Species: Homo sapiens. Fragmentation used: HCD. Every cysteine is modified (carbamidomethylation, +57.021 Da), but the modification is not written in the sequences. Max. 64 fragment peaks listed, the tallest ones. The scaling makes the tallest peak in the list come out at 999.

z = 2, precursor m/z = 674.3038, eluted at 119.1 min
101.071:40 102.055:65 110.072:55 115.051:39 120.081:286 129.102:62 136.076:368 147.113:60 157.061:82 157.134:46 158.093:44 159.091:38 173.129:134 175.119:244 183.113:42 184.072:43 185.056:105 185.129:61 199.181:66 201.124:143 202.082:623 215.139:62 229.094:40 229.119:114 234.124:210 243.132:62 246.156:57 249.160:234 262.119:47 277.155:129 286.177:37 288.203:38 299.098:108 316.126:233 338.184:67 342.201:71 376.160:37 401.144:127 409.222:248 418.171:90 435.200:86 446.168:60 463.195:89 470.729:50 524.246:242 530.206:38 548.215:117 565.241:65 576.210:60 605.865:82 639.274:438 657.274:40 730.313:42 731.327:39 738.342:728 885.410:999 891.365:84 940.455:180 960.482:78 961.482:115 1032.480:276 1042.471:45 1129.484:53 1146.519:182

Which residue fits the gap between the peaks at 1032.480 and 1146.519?
The gap is 114.039, which matches asparagine (N), residue mass 114.043.

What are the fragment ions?
175.12 y_1 +R, 246.16 y_2 +A, 409.22 y_3 +Y, 524.25 y_4 +D, 639.27 y_5 +D, 738.34 y_6 +V, 885.41 y_7 +F, 1032.48 y_8 +F, 1146.52 y_9 +N, 202.08 b_2 +SN, 316.13 b_3 +N, 463.20 b_4 +F, 158.09 y_1-NH3, 184.07 b_2-H2O, 185.06 b_2-NH3, 299.10 b_3-NH3, 446.17 b_4-NH3, 435.20 a_4, 229.09 int NN, 234.12 int NF-CO, 262.12 int NF, 376.16 int NNF, 120.08 Imm-F, 136.08 Imm-Y

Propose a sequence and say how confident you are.
SNNFFVDDYAR (confidence 99%)

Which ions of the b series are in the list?
b2, b3 and b4.

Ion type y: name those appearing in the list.
y1, y2, y3, y4, y5, y6, y7, y8 and y9.